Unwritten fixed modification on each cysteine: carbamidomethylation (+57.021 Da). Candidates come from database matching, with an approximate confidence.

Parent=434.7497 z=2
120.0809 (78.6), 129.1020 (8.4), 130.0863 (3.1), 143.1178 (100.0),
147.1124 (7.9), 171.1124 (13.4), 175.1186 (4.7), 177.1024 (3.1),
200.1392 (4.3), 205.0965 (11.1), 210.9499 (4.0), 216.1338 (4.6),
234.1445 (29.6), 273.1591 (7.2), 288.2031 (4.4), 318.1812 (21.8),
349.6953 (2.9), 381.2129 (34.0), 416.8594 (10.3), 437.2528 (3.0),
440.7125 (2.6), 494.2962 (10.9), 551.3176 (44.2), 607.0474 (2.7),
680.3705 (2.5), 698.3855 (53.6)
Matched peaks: 147.11: y1, 234.14: y2, 381.21: y3, 494.30: y4, 551.32: y5, 698.39: y6, 349.70: y6++, 171.11: b2, 318.18: b3, 129.10: y1-H2O, 130.09: y1-NH3, 216.13: y2-H2O, 680.37: y6-H2O, 143.12: a2, 177.10: internal FG-CO, 205.10: internal FG, 120.08: imm. F
Peptide matches:
1) GLFGLFSK	confident, 99%
PTMs: none | Precursor error: -0.7 ppm | Share of listed intensity explained: 91% | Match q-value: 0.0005 | Neutral mass: 867.485 Da | Order taken from the database: G1-L2

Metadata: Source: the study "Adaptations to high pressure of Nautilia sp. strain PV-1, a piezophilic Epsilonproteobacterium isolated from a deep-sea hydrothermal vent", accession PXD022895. The origin of the sample is Nautilia sp. PV-1. Experimental condition: strain: PV-1; material: cells; genome: NZ_CP026530. Digestion was done with trypsin. The mass spectrometer was Q Exactive HF.